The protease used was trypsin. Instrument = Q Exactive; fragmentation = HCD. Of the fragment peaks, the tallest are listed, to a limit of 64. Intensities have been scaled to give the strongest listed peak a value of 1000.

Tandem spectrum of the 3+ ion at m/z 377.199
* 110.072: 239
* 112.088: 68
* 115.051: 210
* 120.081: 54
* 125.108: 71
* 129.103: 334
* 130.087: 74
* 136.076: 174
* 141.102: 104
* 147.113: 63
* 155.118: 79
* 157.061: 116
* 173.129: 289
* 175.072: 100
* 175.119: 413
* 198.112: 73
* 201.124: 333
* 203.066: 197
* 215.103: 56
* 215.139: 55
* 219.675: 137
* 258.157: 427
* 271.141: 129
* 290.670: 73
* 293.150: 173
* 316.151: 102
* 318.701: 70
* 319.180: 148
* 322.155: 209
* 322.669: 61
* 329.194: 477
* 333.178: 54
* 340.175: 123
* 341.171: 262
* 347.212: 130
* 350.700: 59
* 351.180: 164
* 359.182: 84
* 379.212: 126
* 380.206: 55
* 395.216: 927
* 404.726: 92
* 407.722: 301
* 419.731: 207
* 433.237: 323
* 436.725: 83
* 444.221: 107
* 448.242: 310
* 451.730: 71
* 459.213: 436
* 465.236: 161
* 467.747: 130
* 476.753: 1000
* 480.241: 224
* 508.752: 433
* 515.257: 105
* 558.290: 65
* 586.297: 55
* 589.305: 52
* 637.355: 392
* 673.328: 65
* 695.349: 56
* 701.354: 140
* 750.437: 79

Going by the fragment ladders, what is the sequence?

The precursor ion at m/z 377.199 carries charge 3+, so its neutral mass is 1128.575 Da.

y-ion series, C-terminus onward, starting at 19.018 (water plus a proton):
y1 175.119: +156.101 = R
y2 322.155: +147.036 = M(+15.99)
y3 459.213: +137.058 = H
y 701.354: +242.141 = tentatively E + L/I, or K + N, order unknown
From the last y ion to the intact peptide (MH+): 428.23 = an unread stretch

The b ions, taken from the N-terminus, build up from a proton (1.007):
b2 201.124: +200.117 = tentatively L/I + S, or T + V, order unknown
b3 316.151: +115.027 = D

b 316.151 plus y 701.354 differs from the neutral mass plus two protons by 113.08 = L/I

Reading, N- to C-terminus: <200.117>DL<242.141>HM[Oxidation]R (unresolved stretches are given as masses). Each L may be isoleucine.

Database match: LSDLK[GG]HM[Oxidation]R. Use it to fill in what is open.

200.117 = LS (calculated 200.116)
242.141 = K[GG] (calculated 242.138)
Total: 1128.571 Da calculated, 1128.575 Da from the precursor.

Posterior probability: 99%
Fragment annotation:
m/z 175.12: y1
m/z 322.16: y2
m/z 459.21: y3
m/z 701.35: y4
m/z 351.18: y4^2
m/z 407.72: y5^2
m/z 465.24: y6^2
m/z 508.75: y7^2
m/z 201.12: b2
m/z 316.15: b3
m/z 258.16: y2-CH4SO
m/z 395.22: y3-CH4SO
m/z 637.36: y4-CH4SO
m/z 319.18: y4-CH4SO^2
m/z 750.44: y5-CH4SO
m/z 433.24: y6-CH4SO^2
m/z 476.75: y7-CH4SO^2
m/z 173.13: a2
m/z 558.29: SDLK[GG] internal
m/z 110.07: imm. H
m/z 112.09: imm. R-NH3